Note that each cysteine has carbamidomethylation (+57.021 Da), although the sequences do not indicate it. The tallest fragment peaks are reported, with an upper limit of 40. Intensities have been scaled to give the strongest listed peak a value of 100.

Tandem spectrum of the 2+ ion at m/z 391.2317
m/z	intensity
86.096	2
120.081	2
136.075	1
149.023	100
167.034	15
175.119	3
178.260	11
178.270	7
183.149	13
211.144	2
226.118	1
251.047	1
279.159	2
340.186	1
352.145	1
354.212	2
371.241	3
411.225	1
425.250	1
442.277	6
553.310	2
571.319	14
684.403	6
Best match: PIEAPVR
Match confidence: 0.99
Runners-up: none
Mods: none
Explained intensity: 28%
Cleavages seen: 5 of 6
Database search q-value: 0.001
Cleavage: one end was not made by the enzyme
Fragment ions:
86.096	2	immonium L/I
120.081	2	?
136.075	1	?
149.023	100	?
167.034	15	?
175.119	3	y1
178.260	11	?
178.270	7	?
183.149	13	a2
211.144	2	b2
226.118	1	?
251.047	1	?
279.159	2	?
340.186	1	b3
352.145	1	?
354.212	2	y3-NH3
371.241	3	y3
411.225	1	b4
425.250	1	y4-NH3
442.277	6	y4
553.310	2	y5-H2O
571.319	14	y5
684.403	6	y6

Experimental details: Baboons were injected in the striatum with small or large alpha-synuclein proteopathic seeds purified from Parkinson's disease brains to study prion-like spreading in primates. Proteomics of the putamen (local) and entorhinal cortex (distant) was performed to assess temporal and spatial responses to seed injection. Conditions of this sample: organism: Papio (baboon). The proteins were cleaved with trypsin. The fragmentation method was HCD, and the measurements were made on Orbitrap Fusion Lumos.